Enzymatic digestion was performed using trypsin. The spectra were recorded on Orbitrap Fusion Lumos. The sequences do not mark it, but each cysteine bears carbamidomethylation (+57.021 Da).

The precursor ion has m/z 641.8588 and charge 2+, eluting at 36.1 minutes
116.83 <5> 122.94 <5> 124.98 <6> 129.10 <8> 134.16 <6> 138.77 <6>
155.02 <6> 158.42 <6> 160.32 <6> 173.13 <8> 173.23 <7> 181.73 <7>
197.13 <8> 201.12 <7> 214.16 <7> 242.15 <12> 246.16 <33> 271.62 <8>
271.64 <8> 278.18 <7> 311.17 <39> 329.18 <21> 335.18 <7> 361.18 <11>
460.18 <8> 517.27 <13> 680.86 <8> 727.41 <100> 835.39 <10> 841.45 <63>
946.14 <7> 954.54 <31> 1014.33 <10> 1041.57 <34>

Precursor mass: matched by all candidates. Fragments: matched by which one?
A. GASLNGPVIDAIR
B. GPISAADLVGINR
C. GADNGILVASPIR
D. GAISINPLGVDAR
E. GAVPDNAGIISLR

Pick D, GAISINPLGVDAR.

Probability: 0.99
Peak identities: 173.13 int. IS-CO; 201.12 int. IS; 214.16 a3; 242.15 b3; 246.16 y2; 311.17 b4-H2O; 329.18 b4; 361.18 y3; 517.27 y5; 727.41 y7; 841.45 y8; 954.54 y9; 1041.57 y10